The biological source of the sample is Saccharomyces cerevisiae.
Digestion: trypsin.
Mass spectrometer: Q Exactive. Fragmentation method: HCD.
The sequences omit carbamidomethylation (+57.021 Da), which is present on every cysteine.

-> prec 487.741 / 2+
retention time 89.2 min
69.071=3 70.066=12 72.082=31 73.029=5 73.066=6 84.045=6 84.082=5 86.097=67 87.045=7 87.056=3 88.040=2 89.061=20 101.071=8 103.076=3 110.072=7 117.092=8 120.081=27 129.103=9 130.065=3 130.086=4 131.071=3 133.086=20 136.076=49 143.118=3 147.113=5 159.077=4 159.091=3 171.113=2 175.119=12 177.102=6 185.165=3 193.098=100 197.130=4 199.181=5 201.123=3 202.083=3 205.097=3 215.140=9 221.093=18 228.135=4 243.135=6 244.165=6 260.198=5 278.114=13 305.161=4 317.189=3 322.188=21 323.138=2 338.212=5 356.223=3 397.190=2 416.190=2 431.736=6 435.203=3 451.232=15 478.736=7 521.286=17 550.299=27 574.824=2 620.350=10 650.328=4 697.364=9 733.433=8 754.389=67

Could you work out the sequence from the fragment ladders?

Precursor m/z 487.741, charge 2+, neutral mass 973.467 Da.

y series, read from the C-terminus, beginning at water plus a proton (19.018):
y1 175.119: +156.101 = R
y2 322.188: +147.069 = F
y3 451.232: +129.044 = E
y4 550.299: +99.067 = V
y5 697.364: +147.065 = F
y6 754.389: +57.025 = G
From: last y ion; to: whole peptide (MH+); difference: 220.09 = tentatively G + Y, order unknown

Here is the b series, read from the N-terminus and starting from a proton (1.007):
b2 221.093: +220.086 = tentatively G + Y, order unknown
b3 278.114: +57.021 = G

These singly charged ions give only part of the sequence: <220.086>GFVEFR.

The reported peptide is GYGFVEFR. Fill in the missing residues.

GY accounts for the 220.086 gap (calc. 220.085).
Its calculated mass is 973.466 Da, and the precursor gives 973.467.

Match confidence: almost certain
Fragment matches:
mz,ion
72.082,imm(V)
84.045,imm(E-H2O)
120.081,imm(F)
136.076,imm(Y)
175.119,y1
177.102,int(GF-CO)
193.098,a2
205.097,int(GF)
221.093,b2
278.114,b3
305.161,y2-NH3
322.188,y2
451.232,y3
478.736,p-H2O²⁺
550.299,y4
697.364,y5
754.389,y6